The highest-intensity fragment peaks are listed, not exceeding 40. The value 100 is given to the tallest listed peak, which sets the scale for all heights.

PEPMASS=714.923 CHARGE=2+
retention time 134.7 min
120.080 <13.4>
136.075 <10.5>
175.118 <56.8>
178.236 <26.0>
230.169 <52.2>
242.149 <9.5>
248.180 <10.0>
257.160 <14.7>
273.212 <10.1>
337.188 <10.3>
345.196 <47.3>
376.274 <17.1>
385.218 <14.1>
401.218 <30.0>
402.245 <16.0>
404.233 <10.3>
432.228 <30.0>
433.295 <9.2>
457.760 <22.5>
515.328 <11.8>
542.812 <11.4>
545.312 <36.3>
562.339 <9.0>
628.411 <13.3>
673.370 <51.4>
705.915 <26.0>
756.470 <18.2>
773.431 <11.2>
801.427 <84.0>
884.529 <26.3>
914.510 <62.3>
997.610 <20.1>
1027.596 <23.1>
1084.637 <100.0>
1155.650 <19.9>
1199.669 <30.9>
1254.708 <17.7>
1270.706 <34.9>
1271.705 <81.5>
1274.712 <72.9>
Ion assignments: 175.118 -> y1 +R, 402.245 -> y4 +GAV, 515.328 -> y5 +L, 628.411 -> y6 +L, 756.470 -> y7 +Q, 884.529 -> y8 +Q, 997.610 -> y9 +L, 345.196 -> b1 +(tmt)-D, 432.228 -> b2 +S, 545.312 -> b3 +L, 673.370 -> b4 +Q, 801.427 -> b5 +Q, 914.510 -> b6 +L, 1027.596 -> b7 +L, 1155.650 -> b9 +GA, 257.160 -> y2-NH3, 385.218 -> y4-NH3, 404.233 -> a2, 773.431 -> a5, 705.915 -> prec-H2O^2, 242.149 -> internal-LQ, 230.169 -> intact tag
Best candidate: (tmt)-DSLQQLLGAVR (99%)
Molecular formula: C59[13C]4H110N17[15N]O19; Monoisotopic mass: 1427.8299 Da; Matched intensity: 56%; Bond coverage: 9 of 10; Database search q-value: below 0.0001; Organism: Felis catus

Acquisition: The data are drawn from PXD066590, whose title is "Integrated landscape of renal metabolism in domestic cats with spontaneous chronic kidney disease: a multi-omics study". The sample under study is from Felis catus. Sample conditions: material: kidney cortex. Protein digestion was performed with trypsin. The spectra were recorded on Orbitrap Fusion Lumos.